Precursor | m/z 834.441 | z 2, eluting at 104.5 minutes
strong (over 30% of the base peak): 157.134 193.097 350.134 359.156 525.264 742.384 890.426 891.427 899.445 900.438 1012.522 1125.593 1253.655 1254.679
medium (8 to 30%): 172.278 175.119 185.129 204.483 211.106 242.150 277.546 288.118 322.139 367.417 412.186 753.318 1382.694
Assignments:
157.134	a2
185.129	b2
242.150	internal GAI
288.118	internal TEG
359.156	internal TEGA
525.264	b6-18
742.384	y13^2
899.445	y7
1012.522	y8
1125.593	y9
1253.655	y11
1382.694	y12
Suggested sequence: AITEGAILGNYRFDK
How sure: 0.90
Molecular formula: C75H118N20O23; Explained intensity: 55%; Bonds covered: 6 of 14; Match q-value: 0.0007; Source protein: Probable cytosol aminopeptidase (pepA, O67868); Position in protein: 125-139; Species: Aquifex aeolicus; Measured neutral mass: 1666.867 Da; Order not fixed by the main ion series: A1-I2, G5-A6, G9-K15

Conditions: Taxonomy: Aquifex aeolicus. The sample: strain: VF5; material: cells; medium: SME mineral medium with H2/CO2 and thiosulfate; time: late exponential phase; extract: soluble fraction. Proteolysis: trypsin. Instrument: Q Exactive, HCD.